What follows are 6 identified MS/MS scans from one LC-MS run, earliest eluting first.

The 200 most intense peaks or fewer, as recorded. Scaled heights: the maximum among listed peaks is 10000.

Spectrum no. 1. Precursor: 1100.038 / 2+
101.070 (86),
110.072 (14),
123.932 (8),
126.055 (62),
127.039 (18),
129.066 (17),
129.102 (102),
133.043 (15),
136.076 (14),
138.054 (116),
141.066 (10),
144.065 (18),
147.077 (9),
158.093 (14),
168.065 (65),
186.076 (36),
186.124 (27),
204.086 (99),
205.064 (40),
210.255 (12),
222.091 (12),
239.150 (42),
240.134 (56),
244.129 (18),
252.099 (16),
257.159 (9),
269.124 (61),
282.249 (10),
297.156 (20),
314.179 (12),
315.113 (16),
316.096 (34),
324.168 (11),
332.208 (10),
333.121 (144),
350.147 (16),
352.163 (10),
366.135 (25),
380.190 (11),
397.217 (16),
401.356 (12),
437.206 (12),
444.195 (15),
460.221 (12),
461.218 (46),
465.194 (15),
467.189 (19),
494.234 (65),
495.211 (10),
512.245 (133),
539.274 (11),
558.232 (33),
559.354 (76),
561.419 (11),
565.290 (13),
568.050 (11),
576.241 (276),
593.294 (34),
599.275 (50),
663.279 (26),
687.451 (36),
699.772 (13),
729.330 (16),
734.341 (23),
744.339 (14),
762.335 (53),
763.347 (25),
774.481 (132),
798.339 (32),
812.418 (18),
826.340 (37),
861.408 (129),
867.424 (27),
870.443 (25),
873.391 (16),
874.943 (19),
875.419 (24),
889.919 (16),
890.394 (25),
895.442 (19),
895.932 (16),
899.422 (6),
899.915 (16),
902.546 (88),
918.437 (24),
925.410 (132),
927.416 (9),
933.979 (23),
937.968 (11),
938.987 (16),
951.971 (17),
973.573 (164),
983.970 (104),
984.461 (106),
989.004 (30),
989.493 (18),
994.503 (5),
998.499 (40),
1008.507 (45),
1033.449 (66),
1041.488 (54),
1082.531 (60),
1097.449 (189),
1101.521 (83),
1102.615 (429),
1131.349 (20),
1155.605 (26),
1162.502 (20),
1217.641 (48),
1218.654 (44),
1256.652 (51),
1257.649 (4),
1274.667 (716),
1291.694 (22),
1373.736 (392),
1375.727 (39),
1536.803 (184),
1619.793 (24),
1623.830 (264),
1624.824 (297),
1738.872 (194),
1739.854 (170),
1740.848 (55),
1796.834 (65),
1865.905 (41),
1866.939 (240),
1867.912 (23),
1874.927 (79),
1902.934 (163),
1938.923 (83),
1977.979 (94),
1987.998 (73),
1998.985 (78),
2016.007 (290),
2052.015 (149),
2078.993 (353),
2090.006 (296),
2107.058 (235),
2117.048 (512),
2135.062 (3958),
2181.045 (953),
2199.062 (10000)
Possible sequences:
* M(+15.99)GQKDSYVGDEAQSKRGILT	firm
Peak labels:
ion	m/z
imm Q	101.07
imm Y	136.08
b_2-CH4SO+	141.07
b_2+	205.06
b_3-CH4SO+	269.12
b_3-H2O+	315.11
b_3-NH3+	316.10
b_3+	333.12
b_4-CH4SO+	397.22
b_4-NH3+	444.20
b_4+	461.22
b_5-CH4SO+	512.25
b_5-H2O+	558.23
y_5+	559.35
b_5+	576.24
b_6-CH4SO+	599.28
b_6+	663.28
y_6+	687.45
b_7-CH4SO+	762.34
y_7+	774.48
a_7+	798.34
y_15++	812.42
b_7+	826.34
y_16-NH3++	861.41
b_16-H2O++	889.92
b_16-NH3++	890.39
y_8+	902.55
b_8+	925.41
b_17++	927.42
y_17++	933.98
y_9+	973.57
b_18++	983.97
y_18-H2O++	989.00
y_18-NH3++	989.49
b_10-CH4SO+	1033.45
b_10+	1097.45
y_10+	1102.62
b_11-CH4SO+	1162.50
y_11+	1217.64
y_11+ iso1	1218.65
y_12-H2O+	1256.65
y_12-H2O+ iso1	1257.65
y_12+	1274.67
y_13+	1373.74
y_14+	1536.80
y_15+	1623.83
y_15+ iso1	1624.82
y_16+	1738.87
b_16+	1796.83
y_17+	1866.94
b_18-CH4SO+	1902.93
y_18-NH3+	1977.98
b_19-CH4SO+	2016.01
y_19+	2052.02
prec+	2199.06

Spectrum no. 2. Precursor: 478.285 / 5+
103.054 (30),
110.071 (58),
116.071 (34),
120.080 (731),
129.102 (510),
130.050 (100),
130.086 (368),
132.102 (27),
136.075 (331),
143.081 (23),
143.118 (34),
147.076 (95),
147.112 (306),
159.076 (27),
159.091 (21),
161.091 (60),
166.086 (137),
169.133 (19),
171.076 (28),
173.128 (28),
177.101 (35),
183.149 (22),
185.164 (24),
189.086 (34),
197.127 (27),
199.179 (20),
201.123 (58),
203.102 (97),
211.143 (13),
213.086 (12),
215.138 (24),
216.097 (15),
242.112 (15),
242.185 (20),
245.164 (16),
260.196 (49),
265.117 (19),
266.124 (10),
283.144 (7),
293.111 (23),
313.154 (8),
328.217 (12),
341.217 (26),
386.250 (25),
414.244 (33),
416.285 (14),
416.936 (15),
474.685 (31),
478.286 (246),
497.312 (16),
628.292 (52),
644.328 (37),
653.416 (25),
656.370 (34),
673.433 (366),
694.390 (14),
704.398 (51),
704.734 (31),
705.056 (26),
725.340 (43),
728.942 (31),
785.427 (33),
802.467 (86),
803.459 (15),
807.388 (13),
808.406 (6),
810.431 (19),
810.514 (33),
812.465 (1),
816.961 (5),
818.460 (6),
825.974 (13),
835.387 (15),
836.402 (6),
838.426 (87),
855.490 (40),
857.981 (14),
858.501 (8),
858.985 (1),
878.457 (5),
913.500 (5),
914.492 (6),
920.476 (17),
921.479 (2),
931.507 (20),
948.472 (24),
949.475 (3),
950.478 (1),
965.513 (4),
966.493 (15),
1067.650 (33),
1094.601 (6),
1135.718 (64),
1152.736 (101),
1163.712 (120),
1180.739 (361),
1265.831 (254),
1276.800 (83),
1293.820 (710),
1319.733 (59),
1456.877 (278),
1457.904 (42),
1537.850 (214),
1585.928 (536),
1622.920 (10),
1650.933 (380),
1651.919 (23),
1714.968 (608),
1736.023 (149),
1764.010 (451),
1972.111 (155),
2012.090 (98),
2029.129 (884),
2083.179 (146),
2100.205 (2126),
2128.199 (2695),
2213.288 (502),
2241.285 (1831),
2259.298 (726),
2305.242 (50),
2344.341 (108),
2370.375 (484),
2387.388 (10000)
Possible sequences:
* RRGGVKRISGLIYEETRGVLK	good
Peak labels:
ion	m/z
y_1-H2O+	129.10
y_1-NH3+	130.09
imm Y	136.08
y_1+	147.11
y_2-H2O+	242.19
y_2+	260.20
y_6-H2O++	328.22
internal RISG	414.24
y_4+	416.29
prec-H2O^5	474.69
prec^5	478.29
b_9-NH3++	497.31
y_6+	673.43
b_13++	728.94
y_7+	802.47
b_7+	810.51
b_15++	857.98
y_15-H2O++	858.50
y_8-H2O+	913.50
y_8-NH3+	914.49
y_8+	931.51
b_10+	1067.65
a_11+	1152.74
b_11-NH3+	1163.71
b_11+	1180.74
a_12+	1265.83
b_12-NH3+	1276.80
b_12+	1293.82
b_13+	1456.88
b_14+	1585.93
b_15+	1714.97
b_17+	1972.11
b_18-NH3+	2012.09
b_18+	2029.13
a_19+	2100.21
b_19+	2128.20
y_20-H2O+	2213.29
b_20+	2241.29
prec+	2387.39

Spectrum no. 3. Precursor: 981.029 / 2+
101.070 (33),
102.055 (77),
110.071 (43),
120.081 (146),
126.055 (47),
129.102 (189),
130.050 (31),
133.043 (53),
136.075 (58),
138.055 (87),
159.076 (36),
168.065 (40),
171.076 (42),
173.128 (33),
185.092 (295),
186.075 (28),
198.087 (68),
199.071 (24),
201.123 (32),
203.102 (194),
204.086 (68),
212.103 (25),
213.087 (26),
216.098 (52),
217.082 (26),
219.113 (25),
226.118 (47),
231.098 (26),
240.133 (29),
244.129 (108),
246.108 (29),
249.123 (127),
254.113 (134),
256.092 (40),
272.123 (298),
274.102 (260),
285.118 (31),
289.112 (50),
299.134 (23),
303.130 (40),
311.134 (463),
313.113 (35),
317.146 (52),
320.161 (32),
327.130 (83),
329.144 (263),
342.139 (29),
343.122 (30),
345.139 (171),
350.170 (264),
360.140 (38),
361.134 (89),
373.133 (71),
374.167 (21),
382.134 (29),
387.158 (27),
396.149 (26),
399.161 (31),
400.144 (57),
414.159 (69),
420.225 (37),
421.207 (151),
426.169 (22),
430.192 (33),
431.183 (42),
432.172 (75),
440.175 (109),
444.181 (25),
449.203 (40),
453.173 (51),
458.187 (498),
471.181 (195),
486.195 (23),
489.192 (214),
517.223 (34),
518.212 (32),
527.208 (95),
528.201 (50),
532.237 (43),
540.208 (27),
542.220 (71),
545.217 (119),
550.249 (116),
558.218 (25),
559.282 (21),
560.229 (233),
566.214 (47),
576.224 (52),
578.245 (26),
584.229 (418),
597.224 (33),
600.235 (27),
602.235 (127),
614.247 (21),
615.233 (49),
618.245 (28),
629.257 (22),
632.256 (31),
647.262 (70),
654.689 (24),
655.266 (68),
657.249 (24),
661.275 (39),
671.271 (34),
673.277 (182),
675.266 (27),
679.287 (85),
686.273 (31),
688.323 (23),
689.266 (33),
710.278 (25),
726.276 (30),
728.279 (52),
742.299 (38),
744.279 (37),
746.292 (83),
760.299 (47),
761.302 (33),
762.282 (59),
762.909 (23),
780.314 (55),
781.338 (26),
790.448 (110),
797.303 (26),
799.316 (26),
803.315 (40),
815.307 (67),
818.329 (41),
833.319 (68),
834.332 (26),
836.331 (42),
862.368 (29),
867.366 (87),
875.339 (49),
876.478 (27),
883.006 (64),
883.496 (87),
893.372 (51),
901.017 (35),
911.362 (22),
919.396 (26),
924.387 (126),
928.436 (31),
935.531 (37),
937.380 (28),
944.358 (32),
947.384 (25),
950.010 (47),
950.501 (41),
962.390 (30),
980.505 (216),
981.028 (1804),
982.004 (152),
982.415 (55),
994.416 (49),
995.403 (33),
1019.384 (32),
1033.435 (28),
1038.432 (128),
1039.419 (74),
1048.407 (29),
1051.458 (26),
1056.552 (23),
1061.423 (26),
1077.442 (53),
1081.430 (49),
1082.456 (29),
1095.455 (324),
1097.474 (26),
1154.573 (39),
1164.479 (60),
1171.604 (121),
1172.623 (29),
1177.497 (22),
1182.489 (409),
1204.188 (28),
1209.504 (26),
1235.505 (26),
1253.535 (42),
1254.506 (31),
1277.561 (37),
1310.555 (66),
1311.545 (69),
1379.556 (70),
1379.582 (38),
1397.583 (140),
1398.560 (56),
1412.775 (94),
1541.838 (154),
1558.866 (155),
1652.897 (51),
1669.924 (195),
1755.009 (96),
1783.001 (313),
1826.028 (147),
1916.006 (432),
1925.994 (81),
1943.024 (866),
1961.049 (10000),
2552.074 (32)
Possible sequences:
* TTAEREIVRDIKEKLC(+57.02)	good
Peak labels:
ion	m/z
imm E	102.06
imm C(cam)	133.04
b_2-H2O+	185.09
b_2+	203.10
y_3+	420.23
y_4-NH3+	532.24
b_5+	559.28
b_6+	688.32
b_13-NH3++	762.91
y_6+	790.45
b_15-H2O++	883.01
b_15-NH3++	883.50
prec++	981.03
b_10-NH3+	1154.57
b_10+	1171.60
b_12+	1412.78
b_13+	1541.84
y_12+	1558.87
b_14-NH3+	1652.90
b_14+	1669.92
a_15+	1755.01
b_15+	1783.00
prec+	1961.05

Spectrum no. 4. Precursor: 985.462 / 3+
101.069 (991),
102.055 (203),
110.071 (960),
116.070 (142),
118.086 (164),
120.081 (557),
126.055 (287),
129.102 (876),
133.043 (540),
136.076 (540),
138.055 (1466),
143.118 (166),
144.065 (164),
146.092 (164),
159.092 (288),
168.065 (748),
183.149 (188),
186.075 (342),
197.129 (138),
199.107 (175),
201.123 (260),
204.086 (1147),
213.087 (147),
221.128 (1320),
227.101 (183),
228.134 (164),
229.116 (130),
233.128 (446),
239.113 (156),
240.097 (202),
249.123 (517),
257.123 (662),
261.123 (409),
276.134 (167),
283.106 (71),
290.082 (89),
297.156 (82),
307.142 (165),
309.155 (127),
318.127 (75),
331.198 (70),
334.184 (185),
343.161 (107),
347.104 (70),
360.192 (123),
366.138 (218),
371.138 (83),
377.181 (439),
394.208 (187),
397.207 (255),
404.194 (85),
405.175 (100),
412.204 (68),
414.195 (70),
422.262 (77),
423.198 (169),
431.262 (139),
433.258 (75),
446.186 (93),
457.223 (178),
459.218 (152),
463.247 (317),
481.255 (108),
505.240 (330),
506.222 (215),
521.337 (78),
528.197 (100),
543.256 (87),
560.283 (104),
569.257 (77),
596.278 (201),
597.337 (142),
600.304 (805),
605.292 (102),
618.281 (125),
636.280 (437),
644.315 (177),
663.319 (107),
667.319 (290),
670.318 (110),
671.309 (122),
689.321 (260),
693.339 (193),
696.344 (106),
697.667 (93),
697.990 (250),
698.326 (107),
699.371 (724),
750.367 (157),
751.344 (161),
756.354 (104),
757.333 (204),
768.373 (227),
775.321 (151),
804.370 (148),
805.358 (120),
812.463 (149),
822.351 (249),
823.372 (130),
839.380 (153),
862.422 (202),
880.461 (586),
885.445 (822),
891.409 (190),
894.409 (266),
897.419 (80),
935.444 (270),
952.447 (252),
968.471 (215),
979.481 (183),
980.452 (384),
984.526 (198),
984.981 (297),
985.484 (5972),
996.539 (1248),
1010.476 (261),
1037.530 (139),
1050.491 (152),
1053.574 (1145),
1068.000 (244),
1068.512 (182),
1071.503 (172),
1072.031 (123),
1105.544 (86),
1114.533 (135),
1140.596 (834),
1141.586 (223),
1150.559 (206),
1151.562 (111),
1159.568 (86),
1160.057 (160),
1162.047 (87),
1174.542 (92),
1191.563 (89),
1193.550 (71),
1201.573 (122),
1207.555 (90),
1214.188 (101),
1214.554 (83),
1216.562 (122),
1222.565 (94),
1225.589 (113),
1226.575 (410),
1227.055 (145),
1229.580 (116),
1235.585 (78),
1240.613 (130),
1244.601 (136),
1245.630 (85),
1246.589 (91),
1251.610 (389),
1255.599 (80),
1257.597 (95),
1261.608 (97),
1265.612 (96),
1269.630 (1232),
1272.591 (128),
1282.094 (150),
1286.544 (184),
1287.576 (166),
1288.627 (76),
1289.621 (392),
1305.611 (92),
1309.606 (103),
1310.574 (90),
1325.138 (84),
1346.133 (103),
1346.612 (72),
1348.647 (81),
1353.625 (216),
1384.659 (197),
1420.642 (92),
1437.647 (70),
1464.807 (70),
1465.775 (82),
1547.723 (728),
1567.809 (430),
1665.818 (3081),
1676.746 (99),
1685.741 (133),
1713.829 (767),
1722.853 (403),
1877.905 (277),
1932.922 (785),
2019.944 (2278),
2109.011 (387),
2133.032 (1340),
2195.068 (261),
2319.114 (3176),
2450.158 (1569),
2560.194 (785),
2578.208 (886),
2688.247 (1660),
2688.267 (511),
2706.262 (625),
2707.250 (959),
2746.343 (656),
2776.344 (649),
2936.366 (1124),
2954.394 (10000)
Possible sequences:
* TFQQMWISKQEYDESGPSIVHRKC(+57.02)	good
Peak labels:
ion	m/z
imm Q	101.07
imm E	102.06
imm H	110.07
imm F	120.08
imm C(cam)	133.04
imm Y	136.08
imm W	159.09
internal IS	201.12
a_2+	221.13
b_2+	249.12
internal QQ	257.12
internal FQ	276.13
y_2+	307.14
internal MW	318.13
b_3+	377.18
internal FQQ	404.19
internal HRK	422.26
internal QMW	446.19
y_3+	463.25
b_4+	505.24
y_4+	600.30
b_5+	636.28
y_5+	699.37
y_6+	812.46
b_6+	822.35
y_15-NH3++	894.41
b_7+	935.44
y_8+	996.54
y_17++	1010.48
y_10+	1140.60
b_9+	1150.56
b_9+ iso1	1151.56
y_19++	1160.06
y_20-H2O++	1216.56
y_20++	1225.59
b_21++	1246.59
y_11-H2O+	1251.61
b_10-NH3+	1261.61
y_11+	1269.63
y_21++	1289.62
y_22++	1353.63
y_12+	1384.66
y_13+	1547.72
y_14+	1676.75
b_13+	1685.74
y_16+	1932.92
y_17+	2019.94
y_18+	2133.03
y_19+	2319.11
y_20+	2450.16
y_21-H2O+	2560.19
y_21+	2578.21
y_22-H2O+	2688.27
y_22+	2706.26
y_22+ iso1	2707.25
b_23+	2776.34
prec+	2954.39

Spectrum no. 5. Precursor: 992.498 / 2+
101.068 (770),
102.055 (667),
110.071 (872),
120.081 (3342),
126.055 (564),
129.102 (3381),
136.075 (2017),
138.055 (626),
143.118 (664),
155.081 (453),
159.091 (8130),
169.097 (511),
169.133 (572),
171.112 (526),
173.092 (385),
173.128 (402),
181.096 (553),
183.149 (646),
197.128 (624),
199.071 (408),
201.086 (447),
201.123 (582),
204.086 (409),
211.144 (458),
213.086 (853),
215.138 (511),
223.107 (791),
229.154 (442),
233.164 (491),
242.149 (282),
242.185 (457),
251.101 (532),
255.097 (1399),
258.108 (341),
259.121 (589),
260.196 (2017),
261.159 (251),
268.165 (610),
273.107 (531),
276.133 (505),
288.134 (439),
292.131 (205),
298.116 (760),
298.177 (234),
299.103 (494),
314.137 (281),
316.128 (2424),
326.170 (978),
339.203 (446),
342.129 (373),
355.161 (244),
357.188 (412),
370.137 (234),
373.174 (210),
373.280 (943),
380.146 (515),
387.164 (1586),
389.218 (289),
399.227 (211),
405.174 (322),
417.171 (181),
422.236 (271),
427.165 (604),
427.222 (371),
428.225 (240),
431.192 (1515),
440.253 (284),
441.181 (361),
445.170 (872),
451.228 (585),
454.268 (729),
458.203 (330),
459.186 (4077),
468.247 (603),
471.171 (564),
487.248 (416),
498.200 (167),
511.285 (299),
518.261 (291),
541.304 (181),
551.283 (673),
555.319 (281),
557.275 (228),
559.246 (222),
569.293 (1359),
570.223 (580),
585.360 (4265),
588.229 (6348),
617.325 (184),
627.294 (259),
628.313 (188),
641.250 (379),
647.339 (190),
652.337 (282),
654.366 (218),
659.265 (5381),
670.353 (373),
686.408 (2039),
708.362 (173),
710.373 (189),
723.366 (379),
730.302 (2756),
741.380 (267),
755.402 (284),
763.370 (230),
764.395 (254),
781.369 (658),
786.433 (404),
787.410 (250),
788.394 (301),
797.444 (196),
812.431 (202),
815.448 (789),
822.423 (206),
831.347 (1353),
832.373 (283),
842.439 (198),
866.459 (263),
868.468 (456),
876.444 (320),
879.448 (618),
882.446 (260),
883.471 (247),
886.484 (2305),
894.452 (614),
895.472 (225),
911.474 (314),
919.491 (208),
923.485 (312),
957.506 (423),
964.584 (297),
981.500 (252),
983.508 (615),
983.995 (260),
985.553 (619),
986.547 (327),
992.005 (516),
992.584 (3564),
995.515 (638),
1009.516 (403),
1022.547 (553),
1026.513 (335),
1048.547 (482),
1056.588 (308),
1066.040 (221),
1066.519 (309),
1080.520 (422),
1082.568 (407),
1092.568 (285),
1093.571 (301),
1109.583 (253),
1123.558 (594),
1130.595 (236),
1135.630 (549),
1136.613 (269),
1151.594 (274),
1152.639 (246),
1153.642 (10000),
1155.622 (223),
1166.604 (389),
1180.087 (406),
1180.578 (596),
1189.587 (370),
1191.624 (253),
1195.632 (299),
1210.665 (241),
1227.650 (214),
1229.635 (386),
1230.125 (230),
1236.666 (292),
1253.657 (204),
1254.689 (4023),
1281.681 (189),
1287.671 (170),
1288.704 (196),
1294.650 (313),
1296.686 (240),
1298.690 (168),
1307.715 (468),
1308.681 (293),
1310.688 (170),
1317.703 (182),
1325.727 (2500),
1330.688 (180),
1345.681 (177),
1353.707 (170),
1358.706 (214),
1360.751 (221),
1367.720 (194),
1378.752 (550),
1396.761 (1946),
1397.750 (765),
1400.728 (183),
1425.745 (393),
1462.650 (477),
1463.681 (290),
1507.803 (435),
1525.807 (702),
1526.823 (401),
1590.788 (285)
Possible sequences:
* (+42.01)-TEWEAATPAVAETPDIKL	firm
Peak labels:
ion	m/z
imm E	102.06
internal AV-CO	143.12
internal AT-H2O	155.08
imm W	159.09
internal PA	169.10
internal AV	171.11
internal AT	173.09
internal EA	201.09
internal PD	213.09
internal AVA	242.15
y_2-H2O+	242.19
b_2-H2O+	255.10
y_2+	260.20
internal PAV	268.17
b_2+	273.11
internal EW-CO	288.13
internal EW-H2O	298.12
internal EW	316.13
internal PDI	326.17
internal PAVA	339.20
internal EAAT	373.17
y_3+	373.28
internal WEA	387.16
a_3+	431.19
internal EWE	445.17
internal PDIK	454.27
internal WEAA	458.20
b_3+	459.19
internal PAVAE	468.25
internal PAVAET	569.29
b_4-H2O+	570.22
y_5+	585.36
b_4+	588.23
b_5-H2O+	641.25
y_13-H2O++	654.37
b_5+	659.27
y_6+	686.41
b_6+	730.30
y_7-H2O+	797.44
y_7+	815.45
b_7+	831.35
y_8-H2O+	868.47
y_8+	886.48
y_9+	985.55
y_10+	1056.59
y_11-H2O+	1135.63
y_11-NH3+	1136.61
y_11+	1153.64
y_12+	1254.69
y_13-H2O+	1307.72
y_13+	1325.73
y_14-H2O+	1378.75
y_14+	1396.76
y_15-H2O+	1507.80
y_15+	1525.81
y_15+ iso1	1526.82

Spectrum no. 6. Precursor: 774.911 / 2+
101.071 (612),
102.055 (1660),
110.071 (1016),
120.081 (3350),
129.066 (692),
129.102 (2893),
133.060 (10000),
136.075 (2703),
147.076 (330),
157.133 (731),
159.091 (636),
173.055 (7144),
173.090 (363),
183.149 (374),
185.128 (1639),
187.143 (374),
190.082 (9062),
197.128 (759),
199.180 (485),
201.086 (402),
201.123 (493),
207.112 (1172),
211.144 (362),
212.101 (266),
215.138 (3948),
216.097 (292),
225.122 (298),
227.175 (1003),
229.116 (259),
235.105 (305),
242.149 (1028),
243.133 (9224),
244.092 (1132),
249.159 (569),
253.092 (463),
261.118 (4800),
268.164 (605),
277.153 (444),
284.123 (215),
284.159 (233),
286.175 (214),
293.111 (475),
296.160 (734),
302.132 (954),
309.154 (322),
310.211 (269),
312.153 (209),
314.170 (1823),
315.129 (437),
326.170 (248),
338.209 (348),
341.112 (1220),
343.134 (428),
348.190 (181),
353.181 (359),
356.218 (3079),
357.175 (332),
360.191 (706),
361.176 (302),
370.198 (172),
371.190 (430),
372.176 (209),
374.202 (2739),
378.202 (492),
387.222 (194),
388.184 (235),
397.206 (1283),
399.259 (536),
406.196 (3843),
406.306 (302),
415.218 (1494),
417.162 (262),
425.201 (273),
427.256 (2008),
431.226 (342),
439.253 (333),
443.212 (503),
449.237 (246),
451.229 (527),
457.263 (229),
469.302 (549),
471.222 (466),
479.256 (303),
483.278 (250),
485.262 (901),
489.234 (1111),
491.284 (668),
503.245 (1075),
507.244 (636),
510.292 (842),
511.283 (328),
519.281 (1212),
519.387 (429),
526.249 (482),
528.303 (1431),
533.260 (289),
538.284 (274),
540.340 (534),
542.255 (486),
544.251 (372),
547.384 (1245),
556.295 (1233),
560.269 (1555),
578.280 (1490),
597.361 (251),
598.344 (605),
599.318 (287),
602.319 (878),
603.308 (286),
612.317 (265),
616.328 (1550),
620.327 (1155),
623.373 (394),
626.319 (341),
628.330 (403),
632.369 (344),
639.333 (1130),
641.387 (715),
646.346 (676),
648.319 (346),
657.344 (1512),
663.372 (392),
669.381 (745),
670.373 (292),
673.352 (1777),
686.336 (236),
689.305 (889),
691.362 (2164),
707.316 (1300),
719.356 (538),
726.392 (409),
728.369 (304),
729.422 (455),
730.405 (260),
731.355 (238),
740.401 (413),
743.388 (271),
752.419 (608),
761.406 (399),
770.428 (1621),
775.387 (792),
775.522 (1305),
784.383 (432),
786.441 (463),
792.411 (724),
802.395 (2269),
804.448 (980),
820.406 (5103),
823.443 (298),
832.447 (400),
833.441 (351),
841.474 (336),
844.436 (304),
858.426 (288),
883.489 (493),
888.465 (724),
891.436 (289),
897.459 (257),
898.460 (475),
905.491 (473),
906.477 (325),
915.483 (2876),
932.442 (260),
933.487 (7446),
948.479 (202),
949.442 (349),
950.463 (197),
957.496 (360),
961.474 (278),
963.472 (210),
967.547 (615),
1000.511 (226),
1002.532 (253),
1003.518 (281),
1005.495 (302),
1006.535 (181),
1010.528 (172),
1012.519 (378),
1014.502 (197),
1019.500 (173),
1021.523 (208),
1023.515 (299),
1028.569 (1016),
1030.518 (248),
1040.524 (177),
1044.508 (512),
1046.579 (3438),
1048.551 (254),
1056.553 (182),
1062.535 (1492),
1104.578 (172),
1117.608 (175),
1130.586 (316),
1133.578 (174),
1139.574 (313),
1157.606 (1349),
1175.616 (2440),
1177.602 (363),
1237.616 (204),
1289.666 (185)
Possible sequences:
* LEYLTAEILELAGN	firm
Peak labels:
ion	m/z
internal AG-CO	101.07
imm E	102.06
internal AG	129.07
y_1+	133.06
imm Y	136.08
internal LA-CO	157.13
y_2-NH3+	173.06
internal TA	173.09
internal LA	185.13
y_2+	190.08
internal IL-CO	199.18
internal AE	201.09
a_2+	215.14
b_2-H2O+	225.12
internal IL	227.18
internal LAG	242.15
b_2+	243.13
y_3-NH3+	244.09
internal YL-CO	249.16
y_3+	261.12
internal LTA-H2O	268.16
internal YL	277.15
internal TAE-H2O	284.12
internal LTA	286.18
internal EY	293.11
internal AEI-H2O	296.16
internal TAE	302.13
internal AEI	314.17
internal EIL-H2O	338.21
internal EIL	356.22
y_4-NH3+	357.18
internal ELAG	371.19
y_4+	374.20
a_3+	378.20
b_3-H2O+	388.18
b_3+	406.20
internal LTAE	415.22
internal AEIL	427.26
internal YLTA	449.24
internal ILEL	469.30
internal EILE	485.26
a_4+	491.28
y_5+	503.25
internal EYLT	507.24
b_4+	519.28
b_5-H2O+	602.32
y_6+	616.33
b_5+	620.33
a_6+	663.37
b_6-H2O+	673.35
b_6+	691.36
a_7+	792.41
b_7-H2O+	802.40
b_7+	820.41
a_8+	905.49
b_8-H2O+	915.48
b_8+	933.49
y_10-H2O+	1012.52
b_9-H2O+	1028.57
b_9+	1046.58
b_10-H2O+	1157.61
b_10+	1175.62
y_12-NH3+	1289.67

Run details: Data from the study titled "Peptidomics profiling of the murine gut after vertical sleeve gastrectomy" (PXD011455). Sample species: Mus musculus. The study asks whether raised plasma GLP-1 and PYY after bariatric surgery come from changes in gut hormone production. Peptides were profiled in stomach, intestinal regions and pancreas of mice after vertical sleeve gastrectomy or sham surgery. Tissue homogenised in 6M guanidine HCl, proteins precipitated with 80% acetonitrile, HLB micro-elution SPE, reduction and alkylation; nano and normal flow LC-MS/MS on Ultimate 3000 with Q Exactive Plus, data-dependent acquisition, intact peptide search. Sample details: extract: 80% acetonitrile supernatant, HLB solid phase extraction, reduced and alkylated peptides. Proteolytic digestion was not part of the sample preparation.